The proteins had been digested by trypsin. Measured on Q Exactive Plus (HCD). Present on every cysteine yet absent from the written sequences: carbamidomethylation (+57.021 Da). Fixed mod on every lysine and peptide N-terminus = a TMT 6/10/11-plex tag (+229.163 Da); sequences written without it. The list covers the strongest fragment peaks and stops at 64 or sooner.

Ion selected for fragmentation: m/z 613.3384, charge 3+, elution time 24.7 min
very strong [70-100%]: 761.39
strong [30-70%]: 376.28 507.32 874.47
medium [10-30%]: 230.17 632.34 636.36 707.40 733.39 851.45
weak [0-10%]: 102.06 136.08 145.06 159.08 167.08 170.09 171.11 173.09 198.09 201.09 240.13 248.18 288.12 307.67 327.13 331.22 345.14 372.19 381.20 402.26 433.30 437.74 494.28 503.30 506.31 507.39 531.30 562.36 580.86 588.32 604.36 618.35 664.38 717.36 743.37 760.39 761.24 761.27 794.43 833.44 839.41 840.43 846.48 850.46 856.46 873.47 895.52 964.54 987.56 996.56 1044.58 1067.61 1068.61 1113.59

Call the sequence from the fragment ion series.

The neutral mass is 1836.993 Da for the 3+ precursor at m/z 613.3384.

y series, read from the C-terminus, beginning at water plus a proton (19.018):
y1 376.28: +357.26 = K(+229.16)
y2 507.32: +131.04 = M
y3 636.36: +129.04 = E
y4 707.40: +71.04 = A
y5 794.43: +87.03 = S
y6 851.45: +57.02 = G
y7 964.54: +113.09 = L/I
From the last y ion up to MH+: 873.46 = a gap, not read here

b ions: N-terminus first, starting mass one proton (1.007):
b1 331.22: +330.21 = T with the terminal +229.16
b2 402.26: +71.04 = A
b3 531.30: +129.04 = E
b4 632.34: +101.04 = T
b5 761.39: +129.05 = E
b6 874.47: +113.08 = L/I
b7 987.56: +113.09 = L/I
b8 1044.58: +57.02 = G

Result: TAETEILGSAEMK, 1836.991 Da (calculated). These steps cannot tell L from I.

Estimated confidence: confident
Fragment ions: 376.28 = y1 +K, 507.32 = y2 +M, 636.36 = y3 +E, 707.40 = y4 +A, 794.43 = y5 +S, 851.45 = y6 +G, 964.54 = y7 +L, 331.22 = b1 +T, 402.26 = b2 +A, 531.30 = b3 +E, 632.34 = b4 +T, 761.39 = b5 +E, 874.47 = b6 +I, 987.56 = b7 +L, 1044.58 = b8 +G, 618.35 = y3-H2O, 833.44 = y6-H2O, 743.37 = b5-H2O, 856.46 = b6-H2O, 1113.59 = b9-H2O, 503.30 = a3, 733.39 = a5, 846.48 = a6, 145.06 = int GS, 159.08 = int SA, 171.11 = int LG, 173.09 = int AE-CO, 201.09 = int AE, 288.12 = int SAE, 345.14 = int GSAE, 102.06 = imm(E), 230.17 = tag ion